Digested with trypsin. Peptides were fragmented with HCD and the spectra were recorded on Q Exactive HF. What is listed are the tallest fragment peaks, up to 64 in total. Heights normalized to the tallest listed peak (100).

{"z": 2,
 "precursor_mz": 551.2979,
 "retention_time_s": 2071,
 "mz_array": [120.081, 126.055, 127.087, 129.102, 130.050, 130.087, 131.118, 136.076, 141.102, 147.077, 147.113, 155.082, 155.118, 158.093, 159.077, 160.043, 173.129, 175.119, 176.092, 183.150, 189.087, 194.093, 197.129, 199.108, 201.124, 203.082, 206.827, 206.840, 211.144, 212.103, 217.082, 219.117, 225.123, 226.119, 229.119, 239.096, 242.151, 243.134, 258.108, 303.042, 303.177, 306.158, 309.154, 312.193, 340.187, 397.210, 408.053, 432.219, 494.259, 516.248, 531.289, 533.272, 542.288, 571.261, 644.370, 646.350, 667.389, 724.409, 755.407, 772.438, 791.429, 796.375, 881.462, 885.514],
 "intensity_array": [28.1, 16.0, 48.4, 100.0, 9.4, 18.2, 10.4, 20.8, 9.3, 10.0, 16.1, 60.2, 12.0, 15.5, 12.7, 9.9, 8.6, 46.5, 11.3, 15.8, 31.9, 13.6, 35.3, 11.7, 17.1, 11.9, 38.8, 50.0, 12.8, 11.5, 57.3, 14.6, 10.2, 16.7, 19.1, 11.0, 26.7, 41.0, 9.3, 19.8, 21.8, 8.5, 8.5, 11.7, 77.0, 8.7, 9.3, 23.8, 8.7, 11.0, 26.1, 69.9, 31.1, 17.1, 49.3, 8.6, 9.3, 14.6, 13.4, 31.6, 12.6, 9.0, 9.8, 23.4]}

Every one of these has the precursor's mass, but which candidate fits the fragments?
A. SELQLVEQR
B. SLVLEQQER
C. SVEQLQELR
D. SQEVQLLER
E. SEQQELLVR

A, namely SELQLVEQR. Matches among the b and y ions: 8 for A, 3 for B, 1 for C, 1 for D and 3 for E.

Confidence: 99%
Annotation: 217.082 b2, 644.370 y5, 175.119 y1, 189.087 a2, 772.438 y6, 542.288 precursor-H2O 2+, 531.289 y4, 432.219 y3, 885.514 y7, 303.177 y2, 158.093 y1-NH3, 755.407 y6-NH3